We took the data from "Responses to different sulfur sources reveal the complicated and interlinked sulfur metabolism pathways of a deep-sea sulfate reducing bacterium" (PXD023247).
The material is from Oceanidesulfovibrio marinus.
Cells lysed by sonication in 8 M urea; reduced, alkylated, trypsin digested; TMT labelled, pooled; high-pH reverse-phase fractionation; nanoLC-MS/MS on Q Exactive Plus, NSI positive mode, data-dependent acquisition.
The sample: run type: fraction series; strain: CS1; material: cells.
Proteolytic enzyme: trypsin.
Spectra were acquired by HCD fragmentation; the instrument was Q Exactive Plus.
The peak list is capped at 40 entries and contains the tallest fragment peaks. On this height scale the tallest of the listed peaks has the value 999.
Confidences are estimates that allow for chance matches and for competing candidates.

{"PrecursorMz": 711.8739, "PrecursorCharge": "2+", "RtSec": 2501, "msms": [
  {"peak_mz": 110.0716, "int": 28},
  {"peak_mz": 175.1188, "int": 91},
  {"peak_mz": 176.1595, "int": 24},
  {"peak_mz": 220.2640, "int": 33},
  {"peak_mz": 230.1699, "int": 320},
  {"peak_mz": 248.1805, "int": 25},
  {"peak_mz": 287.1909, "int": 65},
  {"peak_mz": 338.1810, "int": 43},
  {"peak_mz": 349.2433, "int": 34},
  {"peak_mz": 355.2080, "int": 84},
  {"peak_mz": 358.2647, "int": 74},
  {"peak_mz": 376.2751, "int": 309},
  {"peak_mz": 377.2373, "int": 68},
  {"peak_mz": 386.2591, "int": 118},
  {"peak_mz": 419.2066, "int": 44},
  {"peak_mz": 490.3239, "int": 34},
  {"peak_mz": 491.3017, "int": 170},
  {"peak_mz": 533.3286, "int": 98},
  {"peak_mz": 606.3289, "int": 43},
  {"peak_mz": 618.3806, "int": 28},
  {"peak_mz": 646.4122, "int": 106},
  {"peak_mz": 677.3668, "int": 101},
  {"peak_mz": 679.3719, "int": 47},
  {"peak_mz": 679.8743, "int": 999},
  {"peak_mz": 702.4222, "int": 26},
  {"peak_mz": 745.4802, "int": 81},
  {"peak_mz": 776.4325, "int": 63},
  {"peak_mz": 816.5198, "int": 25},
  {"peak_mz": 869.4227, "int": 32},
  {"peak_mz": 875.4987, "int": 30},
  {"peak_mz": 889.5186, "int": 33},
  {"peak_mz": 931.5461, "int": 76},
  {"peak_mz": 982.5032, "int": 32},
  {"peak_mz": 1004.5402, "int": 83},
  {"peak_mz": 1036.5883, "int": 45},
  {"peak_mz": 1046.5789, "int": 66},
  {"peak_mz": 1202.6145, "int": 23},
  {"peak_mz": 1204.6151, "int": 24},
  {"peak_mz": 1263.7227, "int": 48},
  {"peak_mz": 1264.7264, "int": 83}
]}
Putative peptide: [TMT6plex]-FIGAWAEPM[Oxidation]R (fairly high, 90%)
Calculated mass: 1421.7328 Da
Backbone bonds with an ion: 6 of 9
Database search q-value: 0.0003
Stretches of unproven order: G3-A4, W5-A6, P8-M9
Marked peaks: 679.8743 = prec-CH4SO++; 230.1699 = intact tag; 175.1188 = y1; 355.2080 = y3-CH4SO; 1004.5402 = b7; 377.2373 = b1; 419.2066 = y3; 490.3239 = b2; 349.2433 = a1; 869.4227 = y8-CH4SO; 982.5032 = y9-CH4SO; 875.4987 = b6; 618.3806 = b4
Likely also present: [TMT6plex]-GVFLVADDK[TMT6plex] [z=2] - 376.2751 = y1; 386.2591 = b2; 491.3017 = y2; 533.3286 = b3; 606.3289 = y3; 646.4122 = b4; 677.3668 = y4; 745.4802 = b5; 776.4325 = y5; 816.5198 = b6; 889.5186 = y6; 931.5461 = b7; 1036.5883 = y7